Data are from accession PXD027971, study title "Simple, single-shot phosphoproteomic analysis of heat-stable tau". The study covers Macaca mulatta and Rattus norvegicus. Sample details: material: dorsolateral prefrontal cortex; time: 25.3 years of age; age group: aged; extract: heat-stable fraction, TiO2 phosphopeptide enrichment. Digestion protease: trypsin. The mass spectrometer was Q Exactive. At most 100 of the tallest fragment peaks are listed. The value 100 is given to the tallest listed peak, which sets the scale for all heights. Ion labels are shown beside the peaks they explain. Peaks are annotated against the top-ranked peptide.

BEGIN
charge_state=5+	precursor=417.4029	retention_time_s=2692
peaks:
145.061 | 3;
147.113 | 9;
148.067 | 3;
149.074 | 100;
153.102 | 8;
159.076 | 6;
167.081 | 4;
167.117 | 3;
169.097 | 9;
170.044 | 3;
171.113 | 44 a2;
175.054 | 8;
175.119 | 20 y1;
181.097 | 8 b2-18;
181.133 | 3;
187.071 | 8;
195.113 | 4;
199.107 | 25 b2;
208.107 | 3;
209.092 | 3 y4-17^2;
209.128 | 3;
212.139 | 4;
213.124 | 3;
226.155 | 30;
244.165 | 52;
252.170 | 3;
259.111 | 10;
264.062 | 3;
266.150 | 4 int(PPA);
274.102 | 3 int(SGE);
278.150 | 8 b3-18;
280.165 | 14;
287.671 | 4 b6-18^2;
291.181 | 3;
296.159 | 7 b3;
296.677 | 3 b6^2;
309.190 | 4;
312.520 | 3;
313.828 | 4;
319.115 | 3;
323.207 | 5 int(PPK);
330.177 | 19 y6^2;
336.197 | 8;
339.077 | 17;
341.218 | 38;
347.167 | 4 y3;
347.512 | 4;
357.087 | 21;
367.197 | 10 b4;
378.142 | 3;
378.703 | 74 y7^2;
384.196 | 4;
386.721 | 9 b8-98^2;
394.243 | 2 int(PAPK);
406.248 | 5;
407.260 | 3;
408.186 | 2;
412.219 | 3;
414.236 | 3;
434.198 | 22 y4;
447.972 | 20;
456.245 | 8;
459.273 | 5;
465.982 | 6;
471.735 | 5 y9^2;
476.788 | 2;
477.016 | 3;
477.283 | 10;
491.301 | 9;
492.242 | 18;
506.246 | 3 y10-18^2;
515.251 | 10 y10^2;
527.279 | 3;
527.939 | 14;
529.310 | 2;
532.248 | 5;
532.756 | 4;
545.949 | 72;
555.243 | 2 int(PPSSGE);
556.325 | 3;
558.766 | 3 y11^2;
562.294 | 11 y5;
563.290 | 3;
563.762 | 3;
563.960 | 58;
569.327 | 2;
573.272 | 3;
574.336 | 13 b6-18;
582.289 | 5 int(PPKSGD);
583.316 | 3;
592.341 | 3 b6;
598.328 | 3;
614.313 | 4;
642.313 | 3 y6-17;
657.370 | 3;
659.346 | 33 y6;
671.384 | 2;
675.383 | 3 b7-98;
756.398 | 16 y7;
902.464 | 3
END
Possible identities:
1. TPPAPKT(+79.97)PPSSGEPPKSGDR | high, 98%
Chemical formula: C86H140N25O33P
Share of listed intensity explained: 36%
Precursor neutral mass: 2081.978 Da
Order taken from the database: T1-P2, P5-K6, T7-P9, G12-E13, G18-D19